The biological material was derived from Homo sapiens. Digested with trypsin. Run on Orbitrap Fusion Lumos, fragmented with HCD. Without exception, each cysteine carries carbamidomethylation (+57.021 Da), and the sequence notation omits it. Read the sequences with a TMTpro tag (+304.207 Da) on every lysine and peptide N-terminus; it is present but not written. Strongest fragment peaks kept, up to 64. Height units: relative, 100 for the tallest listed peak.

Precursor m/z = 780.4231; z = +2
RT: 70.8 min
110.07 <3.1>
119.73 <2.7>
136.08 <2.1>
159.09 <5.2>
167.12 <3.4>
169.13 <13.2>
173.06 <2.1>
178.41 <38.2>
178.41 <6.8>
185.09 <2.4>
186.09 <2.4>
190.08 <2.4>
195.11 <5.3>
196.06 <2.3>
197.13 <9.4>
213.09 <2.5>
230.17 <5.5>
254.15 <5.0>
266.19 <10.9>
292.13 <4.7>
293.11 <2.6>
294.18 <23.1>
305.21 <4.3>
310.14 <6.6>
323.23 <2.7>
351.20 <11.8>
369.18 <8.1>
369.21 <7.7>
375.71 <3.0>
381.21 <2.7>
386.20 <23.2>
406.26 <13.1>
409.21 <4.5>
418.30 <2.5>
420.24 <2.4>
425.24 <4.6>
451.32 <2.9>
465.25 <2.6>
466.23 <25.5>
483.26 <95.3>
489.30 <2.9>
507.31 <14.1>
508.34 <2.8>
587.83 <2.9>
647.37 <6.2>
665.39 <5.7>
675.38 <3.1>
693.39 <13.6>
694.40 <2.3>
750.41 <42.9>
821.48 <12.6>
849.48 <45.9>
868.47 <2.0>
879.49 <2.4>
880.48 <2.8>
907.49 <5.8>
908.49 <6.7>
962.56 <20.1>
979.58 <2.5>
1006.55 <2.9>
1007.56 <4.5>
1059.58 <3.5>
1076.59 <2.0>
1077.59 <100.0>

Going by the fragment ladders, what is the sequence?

The precursor m/z of 780.4231 at charge 2+ translates to a neutral mass of 1558.832 Da.

Here is the y series, read from the C-terminus and starting from water plus a proton (19.018):
y2 190.08: +171.06 = a gap that fits G + N (order open)
y4 386.20: +196.12 = a gap that fits P + V (order open)
y5 483.26: +97.06 = P
Step from the final y ion to the whole peptide (MH+): 1076.58 = a gap, not read here

Start at 1.007 (a proton) and follow the b series from the N-terminus:
b1 406.26: +405.25 = T with the terminal +304.21
b2 507.31: +101.05 = T
b3 693.39: +186.08 = W
b4 750.41: +57.02 = G
b5 849.48: +99.07 = V
b6 962.56: +113.08 = L/I
b7 1077.59: +115.03 = D

Reading, N- to C-terminus: TTWGVLDP(196.12 Da)(171.06 Da) (unresolved stretches are given as masses). L = Leu or Ile.

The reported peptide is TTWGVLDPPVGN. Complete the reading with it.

196.12 = PV (calculated 196.121)
171.06 = GN (calculated 171.064)
Whole peptide: calculated 1558.832 Da, measured 1558.832.

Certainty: 99%
Fragment assignments: 159.09 -> immonium W; 167.12 -> internal-PP-CO; 169.13 -> internal-PV-CO; 173.06 -> y(2)-NH3; 185.09 -> internal-DP-CO; 190.08 -> y(2); 195.11 -> internal-PP; 197.13 -> internal-PV; 213.09 -> internal-DP; 254.15 -> internal-PVG; 294.18 -> internal-PPV; 305.21 -> whole tag; 310.14 -> internal-DPP; 351.20 -> internal-PPVG; 369.18 -> y(4)-NH3; 386.20 -> y(4); 406.26 -> b(1); 409.21 -> internal-DPPV; 466.23 -> y(5)-NH3; 483.26 -> y(5); 489.30 -> b(2)-H2O; 507.31 -> b(2); 665.39 -> a(3); 675.38 -> b(3)-H2O; 693.39 -> b(3); 750.41 -> b(4); 821.48 -> a(5); 849.48 -> b(5); 962.56 -> b(6); 1059.58 -> b(7)-H2O; 1077.59 -> b(7)